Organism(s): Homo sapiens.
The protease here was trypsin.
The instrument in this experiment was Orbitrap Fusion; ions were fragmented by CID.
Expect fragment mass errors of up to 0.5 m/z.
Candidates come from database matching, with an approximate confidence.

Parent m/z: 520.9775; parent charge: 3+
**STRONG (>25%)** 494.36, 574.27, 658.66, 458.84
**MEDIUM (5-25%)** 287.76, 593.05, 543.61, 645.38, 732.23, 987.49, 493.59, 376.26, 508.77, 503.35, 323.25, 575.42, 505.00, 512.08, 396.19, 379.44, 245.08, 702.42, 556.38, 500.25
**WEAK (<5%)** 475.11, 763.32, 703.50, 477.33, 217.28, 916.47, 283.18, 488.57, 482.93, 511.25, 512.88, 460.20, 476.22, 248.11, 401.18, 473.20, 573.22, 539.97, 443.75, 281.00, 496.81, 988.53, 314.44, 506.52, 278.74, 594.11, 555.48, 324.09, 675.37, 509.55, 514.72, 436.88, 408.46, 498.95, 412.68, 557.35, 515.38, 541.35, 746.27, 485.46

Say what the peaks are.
{"287.76": "y(3)++", "376.26": "y(1)+", "443.75": "y(6)++", "458.84": "b(7)++", "477.33": "y(2)+", "494.36": "b(8)++", "556.38": "y(3)-H2O+", "557.35": "y(3)-H2O+ iso1", "574.27": "y(3)+", "575.42": "y(3)+ iso1", "593.05": "b(10)++", "645.38": "y(4)+", "675.37": "b(5)+", "746.27": "b(6)+", "916.47": "b(7)+", "987.49": "b(8)+", "988.53": "b(8)+ iso1"}

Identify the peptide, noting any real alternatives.
1. [TMT6plex]-TAMAAAK[Acetyl]APTK[TMT6plex] (0.99)